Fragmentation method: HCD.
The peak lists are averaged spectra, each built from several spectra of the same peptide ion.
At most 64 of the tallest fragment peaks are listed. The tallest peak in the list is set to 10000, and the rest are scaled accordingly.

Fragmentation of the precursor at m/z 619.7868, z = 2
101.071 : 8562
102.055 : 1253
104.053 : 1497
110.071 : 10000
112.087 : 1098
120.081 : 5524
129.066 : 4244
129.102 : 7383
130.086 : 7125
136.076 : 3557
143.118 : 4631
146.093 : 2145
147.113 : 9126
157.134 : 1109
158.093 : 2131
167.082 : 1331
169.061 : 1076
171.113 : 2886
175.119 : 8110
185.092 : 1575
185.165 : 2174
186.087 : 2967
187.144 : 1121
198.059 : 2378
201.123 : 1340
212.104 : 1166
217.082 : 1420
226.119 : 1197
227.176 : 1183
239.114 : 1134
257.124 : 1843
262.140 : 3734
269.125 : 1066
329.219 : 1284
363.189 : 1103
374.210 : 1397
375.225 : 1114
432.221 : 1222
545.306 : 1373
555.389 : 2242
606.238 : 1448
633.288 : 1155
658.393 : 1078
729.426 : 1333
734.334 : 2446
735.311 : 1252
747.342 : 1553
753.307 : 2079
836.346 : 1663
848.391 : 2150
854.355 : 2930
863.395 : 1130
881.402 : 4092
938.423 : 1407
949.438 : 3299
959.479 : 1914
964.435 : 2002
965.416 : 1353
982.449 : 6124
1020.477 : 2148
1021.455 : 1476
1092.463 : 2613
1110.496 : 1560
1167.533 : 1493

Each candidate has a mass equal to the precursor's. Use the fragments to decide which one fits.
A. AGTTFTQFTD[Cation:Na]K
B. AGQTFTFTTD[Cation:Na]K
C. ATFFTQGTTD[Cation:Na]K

Answer: B, AGQTFTFTTD[Cation:Na]K.

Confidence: 99%
Assigned peaks:
y1: 147.11
a2: 101.07
y1-H2O: 129.10
y1-NH3: 130.09
y8: 982.45
immonium F: 120.08
b2: 129.07
y7: 881.40
b10: 1092.46
y6: 734.33
y8-H2O: 964.44
b3: 257.12
y10: 1167.53
b9-NH3: 938.42
y8-NH3: 965.42
y5: 633.29
b3-H2O: 239.11
y7-H2O: 863.40